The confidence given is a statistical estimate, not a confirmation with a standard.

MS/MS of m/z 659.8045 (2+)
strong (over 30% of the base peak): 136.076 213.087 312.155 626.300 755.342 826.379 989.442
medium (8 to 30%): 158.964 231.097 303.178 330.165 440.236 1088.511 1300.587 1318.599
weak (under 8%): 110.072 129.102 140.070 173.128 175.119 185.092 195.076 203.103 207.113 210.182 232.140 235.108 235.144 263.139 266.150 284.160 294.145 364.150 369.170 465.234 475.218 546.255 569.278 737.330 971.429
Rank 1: ETVYAEGEHAGR [confident, 99%]
Chemical formula: C55H83N17O21
Calculated monoisotopic mass: 1317.5949 Da
Bond coverage: 10 of 11
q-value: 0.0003
Protein match: DUF1512 domain-containing protein (NVIE_007830, A0A060HP75)
Residues: 243-254
Residues whose order the peaks leave open: E1-T2
Annotation: 989.442 is y9+, 826.379 is y8+, 755.342 is y7+, 626.300 is y6+, 213.087 is b2-H2O+, 312.155 is b3-H2O+, 136.076 is immonium Y, 1088.511 is y10+, 231.097 is b2+, 1318.599 is precursor+, 440.236 is y4+, 330.165 is b3+, 303.178 is y3+, 475.218 is b4-H2O+, 232.140 is y2+, 235.144 is internal VY-CO, 203.103 is a2+, 235.108 is internal YA, 737.330 is y7-H2O+, 263.139 is internal VY, 175.119 is y1+, 971.429 is y9-H2O+, 207.113 is internal YA-CO, 546.255 is b5-H2O+, 364.150 is internal YAE, 369.170 is y7-H2O++, 110.072 is immonium H, 569.278 is y5+

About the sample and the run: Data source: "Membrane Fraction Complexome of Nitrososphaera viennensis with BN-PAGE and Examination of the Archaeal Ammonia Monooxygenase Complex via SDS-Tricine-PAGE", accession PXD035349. The sample derives from Nitrososphaera viennensis EN76. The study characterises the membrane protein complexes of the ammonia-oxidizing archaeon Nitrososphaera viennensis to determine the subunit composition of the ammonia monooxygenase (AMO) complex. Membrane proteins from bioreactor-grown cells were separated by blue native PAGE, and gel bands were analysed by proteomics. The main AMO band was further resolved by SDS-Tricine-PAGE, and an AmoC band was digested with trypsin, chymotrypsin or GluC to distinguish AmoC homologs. Recorded for this sample: strain: EN76; material: membrane fraction; medium: freshwater medium with ammonium chloride and pyruvate; setting: continuous bioreactor culture; extract: n-dodecyl-beta-D-maltoside solubilised membrane proteins, gel bands. Digestion was done with trypsin. Acquisition was done on Q Exactive HF. Peaks come from MaxQuant's processed lists, in which most multiply charged fragments are given as 1+.